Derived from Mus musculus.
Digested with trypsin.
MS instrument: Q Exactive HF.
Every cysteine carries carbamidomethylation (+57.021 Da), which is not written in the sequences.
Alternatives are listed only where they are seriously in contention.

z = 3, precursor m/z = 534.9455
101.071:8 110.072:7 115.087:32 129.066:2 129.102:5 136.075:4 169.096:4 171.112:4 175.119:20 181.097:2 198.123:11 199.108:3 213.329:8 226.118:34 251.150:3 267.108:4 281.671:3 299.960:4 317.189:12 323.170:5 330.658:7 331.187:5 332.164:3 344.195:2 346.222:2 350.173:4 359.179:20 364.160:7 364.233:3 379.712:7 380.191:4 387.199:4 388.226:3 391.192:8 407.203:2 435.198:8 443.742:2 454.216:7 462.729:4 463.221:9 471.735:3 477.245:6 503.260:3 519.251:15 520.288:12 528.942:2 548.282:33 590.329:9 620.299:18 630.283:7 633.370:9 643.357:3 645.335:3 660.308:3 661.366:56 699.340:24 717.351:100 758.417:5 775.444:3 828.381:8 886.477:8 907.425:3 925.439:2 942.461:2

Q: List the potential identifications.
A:
  APEHIIPQPTQTDR (0.99)

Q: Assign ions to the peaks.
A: {"y6": 717.351, "b6": 661.366, "internal-PQ": 226.118, "b5": 548.282, "y6-H2O": 699.340, "y1": 175.119, "y6++": 359.179, "y5": 620.299, "y4": 519.251, "a5": 520.288, "internal-PQ-CO": 198.123, "a6": 633.370, "y8-NH3++": 463.221, "internal-PEHII": 590.329, "b4": 435.198, "immonium Q": 101.071, "y3": 391.192, "b8": 886.477, "y7-NH3": 828.381, "internal-PEH": 364.160, "immonium H": 110.072, "b7++": 379.712, "internal-PEHI": 477.245, "b7": 758.417, "internal-PQP": 323.170, "b6++": 331.187, "y6-H2O++": 350.173, "internal-PT-CO": 171.112, "b2": 169.096, "y8-H2O++": 462.729, "internal-EHI": 380.191, "internal-EH": 267.108, "internal-HI": 251.150, "internal-PT": 199.108, "y8++": 471.735, "internal-HII": 364.233, "b6-H2O": 643.357, "internal-PT-H2O": 181.097, "p-H2O+++": 528.942, "a4": 407.203, "y8": 942.461, "y8-NH3": 925.439, "b8++": 443.742}